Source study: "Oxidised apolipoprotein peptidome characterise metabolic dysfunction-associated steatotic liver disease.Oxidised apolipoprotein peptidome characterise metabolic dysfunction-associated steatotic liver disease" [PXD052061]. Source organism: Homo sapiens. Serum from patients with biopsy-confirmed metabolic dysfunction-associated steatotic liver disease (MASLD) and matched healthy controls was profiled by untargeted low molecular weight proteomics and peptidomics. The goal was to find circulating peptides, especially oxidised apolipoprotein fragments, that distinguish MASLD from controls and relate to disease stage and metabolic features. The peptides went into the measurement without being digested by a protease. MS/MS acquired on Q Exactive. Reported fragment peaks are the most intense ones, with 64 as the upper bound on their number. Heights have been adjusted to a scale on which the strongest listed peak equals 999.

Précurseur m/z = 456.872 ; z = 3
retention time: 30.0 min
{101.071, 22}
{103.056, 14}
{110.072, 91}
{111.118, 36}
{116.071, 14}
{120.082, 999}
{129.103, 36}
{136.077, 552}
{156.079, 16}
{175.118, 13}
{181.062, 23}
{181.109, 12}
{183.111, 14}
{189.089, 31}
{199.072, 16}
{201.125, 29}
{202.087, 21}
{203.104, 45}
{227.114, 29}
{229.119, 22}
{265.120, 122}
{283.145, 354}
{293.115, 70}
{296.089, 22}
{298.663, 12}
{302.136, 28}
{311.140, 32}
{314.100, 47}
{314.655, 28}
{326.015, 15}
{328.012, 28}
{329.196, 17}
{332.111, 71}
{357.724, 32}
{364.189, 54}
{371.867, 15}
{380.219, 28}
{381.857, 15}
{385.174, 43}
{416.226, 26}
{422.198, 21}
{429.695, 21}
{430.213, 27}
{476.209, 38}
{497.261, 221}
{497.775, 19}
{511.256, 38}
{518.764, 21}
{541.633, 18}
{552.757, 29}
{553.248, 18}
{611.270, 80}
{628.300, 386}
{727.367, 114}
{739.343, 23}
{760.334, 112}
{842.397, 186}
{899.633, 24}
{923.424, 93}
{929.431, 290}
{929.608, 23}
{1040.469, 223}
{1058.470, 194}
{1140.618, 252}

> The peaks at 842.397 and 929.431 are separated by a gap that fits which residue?
The residue matching the gap of 87.034 is serine (S), residue mass 87.032.

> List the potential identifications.
* FYESDVMGRGHA | confident

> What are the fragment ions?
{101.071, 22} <?>
{103.056, 14} <?>
{110.072, 91} <immonium H>
{111.118, 36} <?>
{116.071, 14} <?>
{120.082, 999} <immonium F>
{129.103, 36} <?>
{136.077, 552} <immonium Y>
{156.079, 16} <?>
{175.118, 13} <?>
{181.062, 23} <?>
{181.109, 12} <?>
{183.111, 14} <?>
{189.089, 31} <?>
{199.072, 16} <?>
{201.125, 29} <?>
{202.087, 21} <?>
{203.104, 45} <?>
{227.114, 29} <y2>
{229.119, 22} <?>
{265.120, 122} <internal YE-CO>
{283.145, 354} <a2>
{293.115, 70} <internal YE>
{296.089, 22} <?>
{298.663, 12} <?>
{302.136, 28} <internal SDV>
{311.140, 32} <b2>
{314.100, 47} <internal ESD-H2O>
{314.655, 28} <y6²⁺>
{326.015, 15} <?>
{328.012, 28} <?>
{329.196, 17} <?>
{332.111, 71} <internal ESD>
{357.724, 32} <?>
{364.189, 54} <y7²⁺>
{371.867, 15} <?>
{380.219, 28} <?>
{381.857, 15} <?>
{385.174, 43} <?>
{416.226, 26} <?>
{422.198, 21} <?>
{429.695, 21} <?>
{430.213, 27} <?>
{476.209, 38} <?>
{497.261, 221} <y5>
{497.775, 19} <?>
{511.256, 38} <?>
{518.764, 21} <?>
{541.633, 18} <?>
{552.757, 29} <?>
{553.248, 18} <?>
{611.270, 80} <y11²⁺>
{628.300, 386} <y6>
{727.367, 114} <y7>
{739.343, 23} <?>
{760.334, 112} <?>
{842.397, 186} <y8>
{899.633, 24} <?>
{923.424, 93} <?>
{929.431, 290} <y9>
{929.608, 23} <?>
{1040.469, 223} <y10-H2O>
{1058.470, 194} <y10>
{1140.618, 252} <?>

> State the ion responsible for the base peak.
What appears at m/z 120.082 is immonium F, namely the immonium ion of phenylalanine.

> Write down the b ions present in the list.
b2.

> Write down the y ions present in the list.
y2, y5, y6, y7, y8, y9, y10 and y11.